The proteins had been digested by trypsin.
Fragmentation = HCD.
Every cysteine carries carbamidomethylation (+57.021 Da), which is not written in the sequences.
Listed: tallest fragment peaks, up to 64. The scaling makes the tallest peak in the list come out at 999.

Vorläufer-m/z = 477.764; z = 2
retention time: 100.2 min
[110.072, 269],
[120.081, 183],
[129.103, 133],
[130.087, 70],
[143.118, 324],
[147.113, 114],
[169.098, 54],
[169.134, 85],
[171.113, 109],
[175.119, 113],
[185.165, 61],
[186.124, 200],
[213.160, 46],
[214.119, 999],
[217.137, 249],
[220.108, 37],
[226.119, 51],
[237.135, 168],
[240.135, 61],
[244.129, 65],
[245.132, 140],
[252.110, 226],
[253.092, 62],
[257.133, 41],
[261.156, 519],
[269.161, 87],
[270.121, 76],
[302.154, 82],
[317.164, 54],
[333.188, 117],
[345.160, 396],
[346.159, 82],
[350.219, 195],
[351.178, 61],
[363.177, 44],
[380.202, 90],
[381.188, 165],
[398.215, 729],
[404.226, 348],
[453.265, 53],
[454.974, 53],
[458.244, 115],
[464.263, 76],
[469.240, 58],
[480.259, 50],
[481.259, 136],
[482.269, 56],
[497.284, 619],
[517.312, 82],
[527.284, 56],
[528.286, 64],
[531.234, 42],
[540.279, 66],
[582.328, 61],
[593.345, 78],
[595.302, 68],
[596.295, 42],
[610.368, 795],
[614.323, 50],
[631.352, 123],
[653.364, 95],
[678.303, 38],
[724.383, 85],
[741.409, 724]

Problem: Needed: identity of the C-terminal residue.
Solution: Lysine, symbol K.

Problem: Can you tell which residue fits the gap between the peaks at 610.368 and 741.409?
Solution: Measured gap 131.041 versus residue mass 131.040: a match to methionine (M).

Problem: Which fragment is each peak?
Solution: y1+ (147.113); y2+ (261.156); y3+ (398.215); y4+ (497.284); y5+ (610.368); y6+ (741.409); b2+ (214.119); b3+ (345.160); b4+ (458.244); y1-H2O+ (129.103); y1-NH3+ (130.087); y2-NH3+ (244.129); y3-H2O+ (380.202); y3-NH3+ (381.188); y4-NH3+ (480.259); y5-NH3+ (593.345); y6-NH3+ (724.383); a2+ (186.124); a3+ (317.164); internal LV-CO (185.165); internal LV (213.160); internal LM-CO (217.137); internal VH (237.135); internal LM (245.132); internal HN (252.110); internal LVH (350.219); internal VHN (351.178); internal LVHN (464.263); internal MLVH (481.259); H immonium (110.072)

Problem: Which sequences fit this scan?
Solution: {"(+43.01)-GLMLVHNK": 0.99}